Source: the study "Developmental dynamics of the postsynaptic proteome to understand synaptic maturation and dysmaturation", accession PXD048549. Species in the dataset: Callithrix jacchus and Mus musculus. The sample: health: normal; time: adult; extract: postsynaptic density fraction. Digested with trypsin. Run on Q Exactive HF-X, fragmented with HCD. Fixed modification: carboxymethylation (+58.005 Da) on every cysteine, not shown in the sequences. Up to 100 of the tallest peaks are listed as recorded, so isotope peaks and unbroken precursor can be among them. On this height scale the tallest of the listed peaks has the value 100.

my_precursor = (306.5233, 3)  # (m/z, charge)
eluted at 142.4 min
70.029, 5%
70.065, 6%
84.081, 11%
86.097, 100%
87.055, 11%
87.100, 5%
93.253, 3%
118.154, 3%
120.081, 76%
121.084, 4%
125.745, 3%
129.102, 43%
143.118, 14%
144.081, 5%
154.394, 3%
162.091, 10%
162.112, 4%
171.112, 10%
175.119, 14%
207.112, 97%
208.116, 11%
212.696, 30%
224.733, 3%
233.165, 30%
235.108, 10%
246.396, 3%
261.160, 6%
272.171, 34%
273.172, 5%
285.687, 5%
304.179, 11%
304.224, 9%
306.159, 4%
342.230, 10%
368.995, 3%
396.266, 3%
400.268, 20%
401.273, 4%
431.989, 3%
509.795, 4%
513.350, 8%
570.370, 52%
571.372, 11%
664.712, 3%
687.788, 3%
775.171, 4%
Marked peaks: 70.065 is imm(P); 84.081 is imm(K-NH3); 86.097 is imm(L/I); 87.100 is imm(L/I) isotope; 120.081 is imm(F); 121.084 is imm(F) isotope; 143.118 is int(LG-CO); 171.112 is int(LG); 175.119 is y1+; 207.112 is a2+; 208.116 is a2+ isotope; 233.165 is int(FL-CO); 235.108 is b2+; 261.160 is int(FL); 272.171 is y2+; 273.172 is y2+ isotope; 285.687 is y5++; 342.230 is y6++; 400.268 is y3+; 401.273 is y3+ isotope; 513.350 is y4+; 570.370 is y5+; 571.372 is y5+ isotope
Best match: SFLGLKPR
Confidence: 0.99
Modified residues: none | Calculated monoisotopic mass: 916.5494 Da | Explained intensity: 76% | Bond coverage: 6 of 7 | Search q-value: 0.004 | Neutral mass: 916.548 Da | Peptide ends: one end was not made by the enzyme | Order taken from the database: S1-F2